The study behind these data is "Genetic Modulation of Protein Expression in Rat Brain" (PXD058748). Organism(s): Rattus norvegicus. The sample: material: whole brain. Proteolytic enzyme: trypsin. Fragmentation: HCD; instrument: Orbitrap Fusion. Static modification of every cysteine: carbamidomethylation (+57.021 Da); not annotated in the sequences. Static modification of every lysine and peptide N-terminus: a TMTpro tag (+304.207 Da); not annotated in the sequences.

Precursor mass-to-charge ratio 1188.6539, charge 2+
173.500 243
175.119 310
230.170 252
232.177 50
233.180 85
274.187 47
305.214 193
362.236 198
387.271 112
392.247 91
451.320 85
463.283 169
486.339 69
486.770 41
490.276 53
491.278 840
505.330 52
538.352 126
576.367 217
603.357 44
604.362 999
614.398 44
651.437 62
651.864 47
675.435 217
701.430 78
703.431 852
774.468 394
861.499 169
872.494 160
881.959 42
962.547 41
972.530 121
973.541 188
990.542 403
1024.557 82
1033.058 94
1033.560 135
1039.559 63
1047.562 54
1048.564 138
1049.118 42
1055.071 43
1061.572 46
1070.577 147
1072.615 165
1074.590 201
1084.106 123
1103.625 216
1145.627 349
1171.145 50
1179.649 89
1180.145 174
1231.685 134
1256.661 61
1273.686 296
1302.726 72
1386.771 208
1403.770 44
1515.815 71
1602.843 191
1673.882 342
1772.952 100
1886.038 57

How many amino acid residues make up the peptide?
Length: 20 residues.

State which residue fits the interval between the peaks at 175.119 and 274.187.
Spacing 99.068 -> valine (V), residue mass 99.068.

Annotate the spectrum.
y1 175.119 | y2 274.187 | whole tag 305.214 | b1 362.236 | y3 387.271 | a2 463.283 | y4 486.339 | b2 491.278 | a3 576.367 | b3 604.362 | y5 614.398 | a4 675.435 | y6 701.430 | b4 703.431 | b5 774.468 | b6 861.499 | y8 872.494 | a7 962.547 | b7-H2O 972.530 | y9 973.541 | b7 990.542 | y10 1074.590 | b8 1103.625 | y11 1145.627 | p-H2O++ 1179.649 | p-NH3++ 1180.145 | b9 1231.685 | y12-NH3 1256.661 | y12 1273.686 | b10 1302.726 | y13 1386.771 | b11 1403.770 | y14 1515.815 | y15 1602.843 | y16 1673.882 | y17 1772.952 | y18 1886.038

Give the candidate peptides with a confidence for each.
GELVASEIQATTGNSQVLVR
Confidence in the match: 99%

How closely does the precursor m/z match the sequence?
The expected m/z is 1188.6563, making the error -2.0 ppm.

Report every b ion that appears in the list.
b1, b2, b3, b4, b5, b6, b7, b8, b9, b10 and b11.

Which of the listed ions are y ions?
y1, y2, y3, y4, y5, y6, y8, y9, y10, y11, y12, y13, y14, y15, y16, y17 and y18.

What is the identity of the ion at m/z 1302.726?
m/z 1302.726 is assigned as b10, that is, the first 10 residues (GELVASEIQA), charge 1+.